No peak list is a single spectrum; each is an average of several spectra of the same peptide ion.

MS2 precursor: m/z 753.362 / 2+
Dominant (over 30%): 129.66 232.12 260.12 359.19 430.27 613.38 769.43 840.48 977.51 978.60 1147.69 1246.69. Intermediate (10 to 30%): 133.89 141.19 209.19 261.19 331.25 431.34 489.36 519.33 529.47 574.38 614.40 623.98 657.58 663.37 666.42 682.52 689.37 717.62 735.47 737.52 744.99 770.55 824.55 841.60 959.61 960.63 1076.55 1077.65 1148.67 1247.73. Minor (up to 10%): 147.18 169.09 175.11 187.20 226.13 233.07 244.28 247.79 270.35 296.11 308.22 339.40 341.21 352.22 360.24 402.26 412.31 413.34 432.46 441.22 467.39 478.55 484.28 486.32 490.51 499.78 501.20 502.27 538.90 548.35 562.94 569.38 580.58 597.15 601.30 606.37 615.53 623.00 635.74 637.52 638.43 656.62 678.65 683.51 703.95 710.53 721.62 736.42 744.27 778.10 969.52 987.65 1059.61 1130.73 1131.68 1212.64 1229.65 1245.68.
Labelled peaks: {"147.18": "y1", "261.19": "y2", "519.33": "y5", "682.52": "y6", "769.43": "y7", "840.48": "y8", "977.51": "y9", "489.36": "y9(2+)", "1076.55": "y10", "538.90": "y10(2+)", "1147.69": "y11", "574.38": "y11(2+)", "1246.69": "y12", "623.98": "y12(2+)", "260.12": "b2", "359.19": "b3", "430.27": "b4", "529.47": "b5", "666.42": "b6", "737.52": "b7", "824.55": "b8", "987.65": "b9", "1245.68": "b12", "244.28": "y2-17", "1059.61": "y10-17", "1229.65": "y12-17", "341.21": "b3-18", "412.31": "b4-18", "969.52": "b9-18", "232.12": "a2", "331.25": "a3", "402.26": "a4", "638.43": "a6", "360.24": "b3 isotope", "431.34": "b4 isotope", "683.51": "y6 isotope", "770.55": "y7 isotope", "841.60": "y8 isotope", "978.60": "y9 isotope", "1077.65": "y10 isotope", "1148.67": "y11 isotope", "1247.73": "y12 isotope"}
Possible identities: {"C[+57.0215]VVAVHASYSGNNK": "secure, 99%"}
Modified residues: carbamidomethylation on C1
Chemical formula: C63H100N20O21S
Calculated monoisotopic mass: 1504.7093 Da
Bonds covered: 10 of 13
Taxon: Zea mays
Residues whose order the peaks leave open: C1-V2, S10-N12

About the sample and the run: The sample comes from Zea mays. Spectra were acquired by HCD fragmentation. Expect fragment mass errors of up to 0.5 m/z.